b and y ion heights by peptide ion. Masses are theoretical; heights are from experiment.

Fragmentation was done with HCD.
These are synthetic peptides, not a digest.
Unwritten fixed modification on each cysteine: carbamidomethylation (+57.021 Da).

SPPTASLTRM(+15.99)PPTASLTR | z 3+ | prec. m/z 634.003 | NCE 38
175.119 59 y1+
185.092 76 b2+
282.145 12 b3+
421.740 12 y8++
547.320 18 y5+
623.832 6 y11++
648.367 24 y6+
680.374 12 y12++
723.890 18 y13++
745.420 24 y7+
759.409 29 y14++
809.933 41 y15++
842.473 88 y8+
858.459 100 y16++
989.508 12 y9+

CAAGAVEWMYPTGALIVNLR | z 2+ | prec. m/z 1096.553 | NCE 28
175.119 3 y1+
232.075 3 b2+
303.112 7 b3+
360.134 6 b4+
402.246 10 y3+
431.171 16 b5+
501.314 9 y4+
530.239 12 b6+
614.398 8 y5+
659.282 15 b7+
727.482 2 y6+
845.361 10 b8+
855.541 2 y8+
956.589 3 y9+
976.402 15 b9+
1053.641 100 y10+
1139.465 11 b10+
1216.705 47 y11+
1347.745 26 y12+
1533.825 16 y13+
1662.867 9 y14+

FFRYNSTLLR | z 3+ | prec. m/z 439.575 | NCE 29
175.119 22 y1+
288.203 27 y2+
295.144 1 b2+
364.679 2 b5++
401.287 49 y3+
451.245 7 b3+
502.335 27 y4+
511.791 35 y8++
585.325 100 y9++
589.367 16 y5+
614.309 4 b4+
703.410 3 y6+
728.352 13 b5+
815.383 4 b6+
866.473 5 y7+
916.431 2 b7+

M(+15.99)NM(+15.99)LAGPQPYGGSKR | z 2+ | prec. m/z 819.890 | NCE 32
175.119 15 y1+
262.086 23 b2+
303.214 1 y2+
390.246 2 y3+
409.121 36 b3+
447.267 2 y4+
504.289 14 y5+
522.205 15 b4+
559.291 2 y11++
593.242 11 b5+
615.833 4 y12++
650.264 5 b6+
689.351 5 y13++
746.372 6 y14++
764.405 59 y7+
892.464 2 y8+
989.516 46 y9+
1046.538 100 y10+
1117.575 57 y11+
1230.659 19 y12+
1377.694 1 y13+

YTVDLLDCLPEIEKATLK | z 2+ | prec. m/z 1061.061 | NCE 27
147.113 5 y1+
260.197 5 y2+
265.118 14 b2+
361.245 12 y3+
432.282 11 y4+
479.214 23 b4+
560.377 19 y5+
592.298 18 b5+
689.419 18 y6+
705.382 17 b6+
802.503 12 y7+
820.409 22 b7+
821.958 18 y14++
879.471 20 y15++
929.006 17 y16++
979.529 3 y17++
980.439 5 b8+
1028.599 100 y9+
1093.523 12 b9+
1141.683 25 y10+
1301.713 28 y11+
1416.740 42 y12+
1529.824 24 y13+

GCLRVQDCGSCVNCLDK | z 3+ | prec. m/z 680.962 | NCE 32
147.113 15 y1+
218.059 47 b2+
244.126 3 b4++
262.140 40 y2+
357.689 10 b6++
375.224 19 y3+
415.203 15 b7++
454.702 12 y7++
487.245 37 b4+
495.218 12 b8++
498.218 4 y8++
523.729 8 b9++
535.254 39 y4+
567.245 13 b10++
586.313 28 b5+
606.744 5 y10++
647.260 3 b11++
649.297 100 y5+
714.372 47 b6+
748.366 81 y6+
829.398 86 b7+
855.871 24 y14++
908.396 85 y7+
912.414 53 y15++
989.429 21 b8+
995.428 39 y8+
1046.451 24 b9+
1052.450 60 y9+
1133.483 19 b10+
1212.481 12 y10+
1327.508 4 y11+

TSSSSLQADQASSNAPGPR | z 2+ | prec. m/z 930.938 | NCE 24
175.119 2 y1+
189.087 2 b2+
272.172 5 y2+
276.119 1 b3+
329.193 5 y3+
363.151 3 b4+
426.246 100 y4+
450.183 6 b5+
497.283 28 y5+
563.267 16 b6+
611.326 13 y6+
649.808 7 y13++
691.326 24 b7+
698.358 29 y7+
706.350 9 y14++
749.866 5 y15++
762.363 19 b8+
785.390 63 y8+
793.382 9 y16++
836.898 17 y17++
856.427 48 y9+
877.390 15 b9+
880.414 3 y18++
984.486 35 y10+
1005.448 12 b10+
1076.485 18 b11+
1099.513 72 y11+
1163.517 6 b12+
1170.550 94 y12+
1250.550 2 b13+
1298.608 66 y13+
1364.592 6 b14+
1411.692 15 y14+
1435.630 27 b15+
1498.724 7 y15+
1585.756 1 y16+
1672.789 1 y17+

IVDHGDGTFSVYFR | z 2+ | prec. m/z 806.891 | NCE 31
175.119 13 y1+
213.160 5 b2+
322.187 6 y2+
328.187 3 b3+
465.246 9 b4+
485.251 11 y3+
522.267 5 b5+
584.319 4 y4+
637.294 8 b6+
643.302 75 y11++
671.351 11 y5+
694.315 2 b7+
700.815 44 y12++
750.349 19 y13++
795.363 2 b8+
818.420 13 y6+
919.467 7 y7+
942.432 2 b9+
976.489 45 y8+
1029.464 2 b10+
1091.516 26 y9+
1128.532 3 b11+
1148.537 100 y10+
1285.596 14 y11+
1291.595 2 b12+
1400.623 16 y12+

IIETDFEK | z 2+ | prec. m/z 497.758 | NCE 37
147.113 36 y1+
227.175 28 b2+
276.155 43 y2+
423.224 67 y3+
538.251 29 y4+
639.298 57 y5+
768.341 100 y6+
881.425 40 y7+